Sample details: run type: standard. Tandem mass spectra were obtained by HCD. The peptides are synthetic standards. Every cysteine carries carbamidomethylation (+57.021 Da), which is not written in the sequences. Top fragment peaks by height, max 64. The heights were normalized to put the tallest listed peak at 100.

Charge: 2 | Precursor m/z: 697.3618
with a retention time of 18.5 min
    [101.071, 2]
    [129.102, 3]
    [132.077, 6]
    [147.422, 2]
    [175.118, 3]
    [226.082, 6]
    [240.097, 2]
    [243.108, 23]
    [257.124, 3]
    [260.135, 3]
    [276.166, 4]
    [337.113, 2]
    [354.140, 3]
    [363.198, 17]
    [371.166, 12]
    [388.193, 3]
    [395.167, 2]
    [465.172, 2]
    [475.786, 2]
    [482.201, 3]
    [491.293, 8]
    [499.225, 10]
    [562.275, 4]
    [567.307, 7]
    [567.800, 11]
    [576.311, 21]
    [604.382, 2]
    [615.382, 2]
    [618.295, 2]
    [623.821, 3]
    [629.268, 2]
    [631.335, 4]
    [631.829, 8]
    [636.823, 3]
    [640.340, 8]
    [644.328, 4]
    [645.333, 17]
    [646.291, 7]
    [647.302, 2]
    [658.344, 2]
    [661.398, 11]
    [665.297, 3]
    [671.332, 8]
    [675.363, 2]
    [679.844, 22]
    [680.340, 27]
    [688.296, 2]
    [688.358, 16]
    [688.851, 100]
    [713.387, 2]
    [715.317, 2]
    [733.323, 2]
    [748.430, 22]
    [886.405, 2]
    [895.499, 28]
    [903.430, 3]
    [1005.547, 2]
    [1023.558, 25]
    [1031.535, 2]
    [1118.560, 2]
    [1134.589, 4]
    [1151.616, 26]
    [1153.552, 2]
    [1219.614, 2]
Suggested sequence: NQQQFSGLKSTR (99%)
Modified residues: none
Formula: C58H96N20O20
Theoretical neutral mass: 1392.7110 Da
Neutral mass: 1392.709 Da
Peak labels: immonium Q 101.071, y1 175.118, b2-NH3 226.082, b2 243.108, QQ internal 257.124, y2 276.166, b3-NH3 354.140, y3 363.198, b3 371.166, b4-NH3 482.201, y4 491.293, b4 499.225, y10-H2O++ 567.307, y10-NH3++ 567.800, y10++ 576.311, y5 604.382, a5 618.295, b5-NH3 629.268, y11-H2O++ 631.335, y11-NH3++ 631.829, y11++ 640.340, b5 646.291, y6 661.398, precursor-H2O++ 688.358, precursor-NH3++ 688.851, b6-H2O 715.317, b6 733.323, y7 748.430, b8-NH3 886.405, y8 895.499, b8 903.430, y9-H2O 1005.547, y9 1023.558, b9 1031.535, b10 1118.560, y10-NH3 1134.589, y10 1151.616, b11 1219.614